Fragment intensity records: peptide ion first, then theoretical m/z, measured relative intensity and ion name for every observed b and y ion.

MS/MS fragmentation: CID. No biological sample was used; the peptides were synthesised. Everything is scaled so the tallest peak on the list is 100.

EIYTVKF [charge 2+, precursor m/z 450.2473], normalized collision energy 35
• {166.0863, 21} "y1"
• {243.1339, 4} "b2"
• {294.1812, 100} "y2"
• {329.1840, 10} "y5++"
• {367.7078, 4} "b6++"
• {393.2496, 16} "y3"
• {406.1973, 1} "b3"
• {494.2973, 16} "y4"
• {606.3134, 5} "b5"
• {657.3607, 14} "y5"
• {734.4083, 9} "b6"

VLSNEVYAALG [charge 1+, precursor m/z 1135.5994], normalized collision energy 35
• {543.2773, 1} "b5"
• {642.3457, 3} "b6"
• {805.4091, 3} "b7"
• {876.4462, 11} "b8"
• {947.4833, 53} "b9"
• {1060.5674, 100} "b10"

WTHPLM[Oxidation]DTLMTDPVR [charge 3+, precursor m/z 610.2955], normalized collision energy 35
• {175.1190, 1} "y1"
• {213.1002, 2} "b3++"
• {243.6372, 1} "y4++"
• {261.6266, 1} "b4++"
• {274.1874, 3} "y2"
• {288.1343, 3} "b2"
• {294.1610, 5} "y5++"
• {318.1686, 2} "b5++"
• {359.6812, 27} "y6++"
• {371.2401, 43} "y3"
• {391.6863, 4} "b6++"
• {416.2233, 8} "y7++"
• {425.1932, 8} "b3"
• {449.1998, 7} "b7++"
• {466.7471, 5} "y8++"
• {486.2671, 39} "y4"
• {499.7237, 42} "b8++"
• {522.2460, 6} "b4"
• {524.2606, 12} "y9++"
• {556.2657, 94} "b9++"
• {587.3148, 100} "y5"
• {621.7859, 40} "b10++"
• {635.3300, 3} "b5"
• {654.3203, 6} "y11++"
• {672.3098, 25} "b11++"
• {702.8467, 11} "y12++"
• {718.3552, 98} "y6"
• {729.8232, 45} "b12++"
• {771.3762, 4} "y13++"
• {778.3496, 6} "b13++"
• {782.3654, 7} "b6"
• {821.9000, 3} "y14++"
• {827.8839, 6} "b14++"
• {831.4393, 19} "y7"
• {897.3923, 6} "b7"
• {932.4870, 2} "y8"
• {998.4400, 14} "b8"
• {1047.5139, 3} "y9"
• {1111.5240, 16} "b9"
• {1242.5646, 3} "b10"

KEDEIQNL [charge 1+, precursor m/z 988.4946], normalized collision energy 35
• {373.1718, 9} "b3"
• {374.2034, 12} "y3"
• {487.2875, 11} "y4"
• {502.2144, 18} "b4"
• {615.2985, 93} "b5"
• {616.3301, 11} "y5"
• {731.3570, 4} "y6"
• {743.3570, 100} "b6"
• {857.4000, 80} "b7"
• {860.3996, 10} "y7"

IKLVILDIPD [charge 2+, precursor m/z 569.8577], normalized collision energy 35
• {231.0975, 67} "y2"
• {242.1863, 3} "b2"
• {340.7571, 2} "b6++"
• {344.1816, 8} "y3"
• {355.2704, 3} "b3"
• {454.3388, 17} "b4"
• {454.8126, 11} "b8++"
• {459.2086, 5} "y4"
• {503.3390, 9} "b9++"
• {513.3157, 4} "y9++"
• {680.5069, 29} "b6"
• {685.3767, 13} "y6"
• {784.4451, 1} "y7"
• {795.5339, 14} "b7"
• {897.5292, 4} "y8"
• {908.6179, 100} "b8"

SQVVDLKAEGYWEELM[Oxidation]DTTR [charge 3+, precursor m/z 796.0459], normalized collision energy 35
• {276.1666, 8} "y2"
• {315.1663, 12} "b3"
• {377.2143, 11} "y3"
• {414.2347, 7} "b4"
• {421.2425, 2} "b8++"
• {441.2053, 1} "y7++"
• {485.7638, 6} "b9++"
• {492.2412, 28} "y4"
• {505.7266, 5} "y8++"
• {514.2745, 2} "b10++"
• {529.2617, 4} "b5"
• {595.8062, 5} "b11++"
• {598.7662, 28} "y9++"
• {639.2767, 46} "y5"
• {642.3457, 9} "b6"
• {688.8459, 10} "b12++"
• {708.8087, 4} "y11++"
• {752.3607, 32} "y6"
• {753.3672, 46} "b13++"
• {770.4407, 5} "b7"
• {773.3300, 3} "y12++"
• {808.8485, 4} "y13++"
• {817.8885, 19} "b14++"
• {841.4778, 4} "b8"
• {872.8960, 5} "y14++"
• {874.4305, 9} "b15++"
• {881.4033, 33} "y7"
• {929.4380, 11} "y15++"
• {947.9482, 16} "b16++"
• {970.5204, 13} "b9"
• {986.9515, 28} "y16++"
• {1005.4617, 10} "b17++"
• {1010.4459, 29} "y8"
• {1027.5419, 13} "b10"
• {1036.4857, 81} "y17++"
• {1055.9855, 14} "b18++"
• {1086.0199, 100} "y18++"
• {1106.5094, 12} "b19++"
• {1190.6052, 22} "b11"
• {1196.5253, 11} "y9"
• {1376.6844, 6} "b12"
• {1505.7271, 3} "b13"

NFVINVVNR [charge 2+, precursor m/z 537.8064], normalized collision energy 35
• {175.1190, 3} "y1"
• {262.1186, 30} "b2"
• {289.1619, 10} "y2"
• {361.1870, 68} "b3"
• {388.2303, 23} "y3"
• {407.2507, 2} "y7++"
• {474.2711, 18} "b4"
• {480.7849, 5} "y8++"
• {487.2987, 7} "y4"
• {588.3140, 3} "b5"
• {601.3416, 41} "y5"
• {687.3824, 11} "b6"
• {714.4257, 100} "y6"
• {786.4509, 7} "b7"
• {813.4941, 72} "y7"
• {900.4938, 2} "b8"

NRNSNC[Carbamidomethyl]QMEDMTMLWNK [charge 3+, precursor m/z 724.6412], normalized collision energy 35
• {261.1557, 17} "y2"
• {373.6536, 6} "b6++"
• {385.1942, 6} "b3"
• {396.7073, 3} "y6++"
• {437.6829, 14} "b7++"
• {447.2350, 53} "y3"
• {472.2263, 3} "b4"
• {503.2031, 19} "b8++"
• {519.7410, 3} "y8++"
• {560.3191, 53} "y4"
• {567.7244, 33} "b9++"
• {584.2623, 6} "y9++"
• {586.2692, 17} "b5"
• {625.2379, 50} "b10++"
• {649.7825, 19} "y10++"
• {690.7581, 31} "b11++"
• {691.3596, 75} "y5"
• {713.8118, 11} "y11++"
• {741.2819, 25} "b12++"
• {746.2999, 11} "b6"
• {792.4073, 44} "y6"
• {793.8271, 17} "y12++"
• {806.8022, 33} "b13++"
• {863.3442, 100} "b14++"
• {874.3584, 17} "b7"
• {923.4478, 14} "y7"
• {951.3861, 3} "y15++"
• {956.3839, 75} "b15++"
• {1005.3989, 69} "b8"
• {1013.4053, 72} "b16++"
• {1029.4366, 3} "y16++"
• {1038.4747, 28} "y8"
• {1134.4415, 44} "b9"
• {1167.5173, 19} "y9"
• {1249.4685, 3} "b10"
• {1298.5577, 6} "y10"

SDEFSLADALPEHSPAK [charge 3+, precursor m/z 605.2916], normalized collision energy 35
• {203.0663, 10} "b2"
• {332.1089, 10} "b3"
• {383.1981, 5} "y7++"
• {439.7402, 2} "y8++"
• {475.2587, 5} "y9++"
• {479.1772, 7} "b4"
• {532.7722, 6} "y10++"
• {566.2093, 2} "b5"
• {568.2908, 21} "y11++"
• {624.8328, 16} "y12++"
• {668.3362, 52} "y6"
• {679.2933, 2} "b6"
• {741.8830, 48} "y14++"
• {765.3890, 7} "y7"
• {806.4043, 100} "y15++"
• {863.9178, 6} "y16++"
• {865.3574, 1} "b8"
• {936.3945, 1} "b9"
• {949.5101, 1} "y9"

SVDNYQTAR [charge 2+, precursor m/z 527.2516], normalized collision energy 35
• {175.1190, 4} "y1"
• {187.1077, 15} "b2"
• {246.1561, 7} "y2"
• {302.1347, 6} "b3"
• {347.2037, 33} "y3"
• {416.1776, 9} "b4"
• {434.2014, 20} "y7++"
• {475.2623, 36} "y4"
• {483.7356, 13} "y8++"
• {579.2409, 14} "b5"
• {638.3256, 15} "y5"
• {707.2995, 8} "b6"
• {752.3686, 17} "y6"
• {808.3472, 6} "b7"
• {867.3955, 100} "y7"
• {879.3843, 2} "b8"